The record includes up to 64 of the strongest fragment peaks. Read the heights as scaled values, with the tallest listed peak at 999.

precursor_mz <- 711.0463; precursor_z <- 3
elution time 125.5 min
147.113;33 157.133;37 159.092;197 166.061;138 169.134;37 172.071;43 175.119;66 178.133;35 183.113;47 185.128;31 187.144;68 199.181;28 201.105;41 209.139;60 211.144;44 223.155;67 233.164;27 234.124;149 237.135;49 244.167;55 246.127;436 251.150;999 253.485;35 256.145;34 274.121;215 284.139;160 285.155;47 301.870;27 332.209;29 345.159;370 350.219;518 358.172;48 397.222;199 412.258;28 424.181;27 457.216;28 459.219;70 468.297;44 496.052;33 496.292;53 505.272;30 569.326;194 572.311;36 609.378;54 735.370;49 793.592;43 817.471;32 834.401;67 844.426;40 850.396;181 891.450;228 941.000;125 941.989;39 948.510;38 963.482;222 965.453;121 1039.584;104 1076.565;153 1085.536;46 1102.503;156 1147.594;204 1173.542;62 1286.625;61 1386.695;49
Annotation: 147.113 (y1 +K), 834.401 (y7), 965.453 (y8 +M), 1102.503 (y9 +H), 1173.542 (y10 +A), 1286.625 (y11 +L), 891.450 (y15^2), 941.000 (y16^2 +V), 251.150 (b2 +LH), 350.219 (b3 +V), 332.209 (b3-18), 223.155 (a2), 397.222 (int. PWL), 496.292 (int. VPWL), 609.378 (int. PWLVL), 159.092 (imm(W))
Leading candidate: LHVPWLVLAHMAEEMNLK (confidence 99%)
Mods: none
Elemental formula: C98H155N25O24S2
Explained intensity: 42%
Source protein: Anoctamin (NEMVEDRAFT_v1g30994, A7RKU8)
Residues: 5-22
Taxon: Nematostella vectensis
Neutral mass: 2130.117 Da
Stretches of unproven order: L1-H2, P4-V7, A12-L17

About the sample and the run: organism=Nematostella vectensis. Proteolytic enzyme: trypsin. For these measurements the instrument was Q Exactive and fragmentation was done by HCD.